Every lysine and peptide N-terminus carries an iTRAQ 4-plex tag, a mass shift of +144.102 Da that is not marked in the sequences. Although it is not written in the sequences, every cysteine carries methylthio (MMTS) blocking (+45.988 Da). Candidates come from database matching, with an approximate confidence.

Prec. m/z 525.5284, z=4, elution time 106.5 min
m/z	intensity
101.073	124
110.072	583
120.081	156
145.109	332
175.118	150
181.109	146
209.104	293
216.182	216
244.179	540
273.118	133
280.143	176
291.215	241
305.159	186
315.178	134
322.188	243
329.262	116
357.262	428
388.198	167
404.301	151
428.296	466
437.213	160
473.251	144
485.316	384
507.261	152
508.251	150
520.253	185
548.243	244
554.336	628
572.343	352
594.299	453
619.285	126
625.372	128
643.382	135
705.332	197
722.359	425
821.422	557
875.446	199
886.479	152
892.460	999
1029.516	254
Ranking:
  VIAGSAQDLAHAVQSGQFR, 0.99
Precursor mass error: -9.3 ppm | Protein match: Sigma-54-dependent Fis family transcriptional regulator (DN052_12855, A0A2W1K1L6) | Position in protein: 274-292 | Taxon: Acidithiobacillus ferrooxidans | Precursor neutral mass: 2098.084 Da | Order not shown by the fragments: Q7-D8, L9-A10, G16-Q17
Peaks accounted for: 892.460 [y(8)], 554.336 [b(5)-H2O], 110.072 [immonium H], 821.422 [y(7)], 244.179 [b(1)], 428.296 [b(3)], 594.299 [y(5)], 357.262 [b(2)], 722.359 [y(6)], 485.316 [b(4)], 572.343 [b(5)], 145.109 [whole tag], 209.104 [int AH], 1029.516 [y(9)], 322.188 [y(2)], 216.182 [a(1)], 875.446 [y(8)-NH3], 705.332 [y(6)-NH3], 305.159 [y(2)-NH3], 437.213 [int DLAH], 120.081 [immonium F], 886.479 [b(8)], 507.261 [y(4)], 175.118 [y(1)], 181.109 [int AH-CO], 643.382 [b(6)], 273.118 [int QSG], 625.372 [b(6)-H2O], 329.262 [a(2)]

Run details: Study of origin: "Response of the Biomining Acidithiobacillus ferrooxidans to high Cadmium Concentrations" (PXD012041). The origin of the sample is Acidithiobacillus ferrooxidans ATCC 53993. The study asks how the biomining acidophile Acidithiobacillus ferrooxidans ATCC 53993 copes with high cadmium concentrations. Cells grown without cadmium, cells adapted to 100 mM CdSO4 and cells given a 60 min shock in 75 mM CdSO4 were compared by iTRAQ 4-plex quantitative proteomics. The three labelled samples were pooled into one mix, which was injected three times as technical replicates. Recorded for this sample: strain: ATCC 53993; material: cells; itraq mix: control (114), adapted to 100 mM CdSO4 (115), 60 min shock in 75 mM CdSO4 (116). Enzyme: trypsin. Note that the instrument was TripleTOF 5600.